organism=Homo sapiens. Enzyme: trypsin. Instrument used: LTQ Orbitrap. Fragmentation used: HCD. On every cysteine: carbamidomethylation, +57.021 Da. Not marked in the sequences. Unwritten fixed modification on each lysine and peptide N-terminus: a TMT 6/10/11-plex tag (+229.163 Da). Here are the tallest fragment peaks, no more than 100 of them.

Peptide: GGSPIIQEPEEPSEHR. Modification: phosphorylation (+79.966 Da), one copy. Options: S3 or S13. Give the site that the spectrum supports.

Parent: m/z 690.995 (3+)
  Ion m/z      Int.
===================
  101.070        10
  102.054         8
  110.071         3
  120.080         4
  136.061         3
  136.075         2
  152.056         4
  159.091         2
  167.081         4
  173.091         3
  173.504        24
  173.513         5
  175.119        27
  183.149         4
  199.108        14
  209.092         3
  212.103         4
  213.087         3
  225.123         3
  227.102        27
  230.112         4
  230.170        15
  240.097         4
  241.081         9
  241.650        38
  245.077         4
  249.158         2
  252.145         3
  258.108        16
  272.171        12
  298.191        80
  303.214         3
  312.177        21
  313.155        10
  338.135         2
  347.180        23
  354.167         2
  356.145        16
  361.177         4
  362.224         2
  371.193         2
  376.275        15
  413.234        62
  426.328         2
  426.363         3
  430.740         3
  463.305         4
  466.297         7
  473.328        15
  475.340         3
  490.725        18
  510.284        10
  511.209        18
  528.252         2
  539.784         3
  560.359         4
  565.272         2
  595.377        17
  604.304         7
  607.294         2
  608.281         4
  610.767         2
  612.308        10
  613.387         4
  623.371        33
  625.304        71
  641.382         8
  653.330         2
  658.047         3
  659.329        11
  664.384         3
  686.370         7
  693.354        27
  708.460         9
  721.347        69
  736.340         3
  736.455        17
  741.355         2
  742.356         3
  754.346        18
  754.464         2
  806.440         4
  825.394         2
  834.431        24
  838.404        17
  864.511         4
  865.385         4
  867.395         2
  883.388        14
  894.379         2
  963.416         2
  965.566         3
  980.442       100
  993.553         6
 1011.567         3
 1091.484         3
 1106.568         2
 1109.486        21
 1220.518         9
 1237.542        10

S3 accounts for y5 at 625.304, b5 at 721.347 and y8 at 980.442, which S13 cannot do. Result: site S3, GGS(+79.97)PIIQEPEEPSEHR.

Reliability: very strong
What each peak is: imm. Q at 101.070, imm. E at 102.054, imm. H at 110.071, y1 at 175.119, int EP-CO at 199.108, int EP-H2O at 209.092, int EP at 227.102, int QE-CO at 230.112, intact tag at 230.170, int QE-H2O at 240.097, int QE at 258.108, y2 at 312.177, y5²⁺ at 313.155, int EPE-H2O at 338.135, int EPE at 356.145, int IQE at 371.193, b3-H3PO4 at 413.234, y8²⁺ at 490.725, b4-H3PO4 at 510.284, b3 at 511.209, y4 at 528.252, y5-H2O at 607.294, y5-NH3 at 608.281, y10-NH3²⁺ at 610.767, b5-H3PO4 at 623.371, y5 at 625.304, a5 at 693.354, b5 at 721.347, y6-H2O at 736.340, b6-H3PO4 at 736.455, y6 at 754.346, a6 at 806.440, b6 at 834.431, b7-H3PO4 at 864.511, y7-H2O at 865.385, y7 at 883.388, y8-NH3 at 963.416, y8 at 980.442, b8-H3PO4 at 993.553, y9 at 1109.486, y10-NH3 at 1220.518, y10 at 1237.542